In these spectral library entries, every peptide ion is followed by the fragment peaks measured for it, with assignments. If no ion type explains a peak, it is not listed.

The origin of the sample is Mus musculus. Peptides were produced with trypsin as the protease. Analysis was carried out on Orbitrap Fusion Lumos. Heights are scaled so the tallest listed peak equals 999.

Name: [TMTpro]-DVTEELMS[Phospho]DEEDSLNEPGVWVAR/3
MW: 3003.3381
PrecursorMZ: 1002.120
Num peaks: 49
155.081 64 internal PG
173.129 25 internal VT-CO
175.119 174 y1
201.123 26 internal VT
216.098 23 internal NE-CO
226.082 22 internal NE-H2O
228.134 23 internal LN
229.129 32 y2-NH3
241.082 33 internal EE-H2O
244.093 41 internal NE
246.156 89 y2
254.150 59 internal PGV
259.092 41 internal EE
286.155 26 internal VW
305.214 60 whole tag
345.224 85 y3
420.241 150 b1
440.229 62 internal PGVW
491.314 22 a2
519.310 198 b2
531.304 255 y4
539.298 44 internal PGVWV
602.347 58 b3-H2O
620.357 158 b3
687.392 61 y6
721.403 36 a4
731.390 24 b4-H2O
749.399 306 b4
767.419 43 y7-NH3
784.446 999 y7
850.447 84 a5
860.430 37 b5-H2O
878.442 735 b5
895.476 38 y8-H2O
913.488 174 y8
963.532 51 a6
973.516 37 b6-H2O
991.525 419 b6
1010.503 36 y9-NH3
1027.530 398 y9
1094.573 21 a7
1122.568 38 b7
1140.614 91 y10
1191.585 31 b8-H3PO4
1227.646 110 y11
1306.618 27 b9-H3PO4
1342.672 119 y12
1435.655 45 b10-H3PO4
1471.714 39 y13
Match probability: 99%

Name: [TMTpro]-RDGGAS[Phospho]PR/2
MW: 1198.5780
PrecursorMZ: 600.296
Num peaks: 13
175.119 53 y1
255.145 14 y2-NH3
272.172 199 y2
415.725 14 b6-H3PO4++
461.315 21 b1
526.273 56 y6-H3PO4
551.308 999 precursor-H3PO4++
576.342 34 b2
641.299 20 y7-H3PO4
733.427 17 a5
761.422 13 b5
830.443 175 b6-H3PO4
927.496 12 b7-H3PO4
Match probability: 99%